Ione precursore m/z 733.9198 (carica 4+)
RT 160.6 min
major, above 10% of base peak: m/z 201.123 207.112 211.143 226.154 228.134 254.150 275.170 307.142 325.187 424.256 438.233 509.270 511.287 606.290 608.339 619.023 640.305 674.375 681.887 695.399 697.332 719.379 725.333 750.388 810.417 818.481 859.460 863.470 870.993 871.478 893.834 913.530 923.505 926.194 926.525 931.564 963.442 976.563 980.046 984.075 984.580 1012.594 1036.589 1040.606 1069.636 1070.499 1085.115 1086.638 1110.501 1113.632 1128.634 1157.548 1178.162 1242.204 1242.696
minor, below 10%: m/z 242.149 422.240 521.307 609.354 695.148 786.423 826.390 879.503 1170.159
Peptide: [+57.0215]-VPPVQVSPLIKFGRYSALIIGMAYGAK
Confidence: favoured
Precursor neutral mass: 2931.650 Da
Peak annotations: 201.123 is y2-NH3, 211.143 is internal PL, 226.154 is a2, 228.134 is internal VQ, 254.150 is b2, 275.170 is y3, 325.187 is internal PVQ, 422.240 is internal PPVQ, 424.256 is internal PVQV, 438.233 is y4, 509.270 is y5, 511.287 is internal PVQVS, 521.307 is internal PPVQV, 608.339 is internal PPVQVS, 609.354 is b16+++, 640.305 is y6, 697.332 is y7, 810.417 is y8, 859.460 is y16++, 893.834 is y25+++, 913.530 is b16++, 923.505 is y9, 926.194 is y26+++, 926.525 is y26+++ 13C, 980.046 is y18++, 1036.589 is y10, 1069.636 is b10-H2O, 1085.115 is y20++, 1128.634 is y21++, 1178.162 is y22++, 1242.204 is y23++, 1242.696 is y23++ 13C

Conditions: Sampled organism(s): Mus musculus. Recorded for this sample: genotype: wild type. Digestion of the proteins employed trypsin. Mass spectrometer Q Exactive Plus, fragmentation HCD.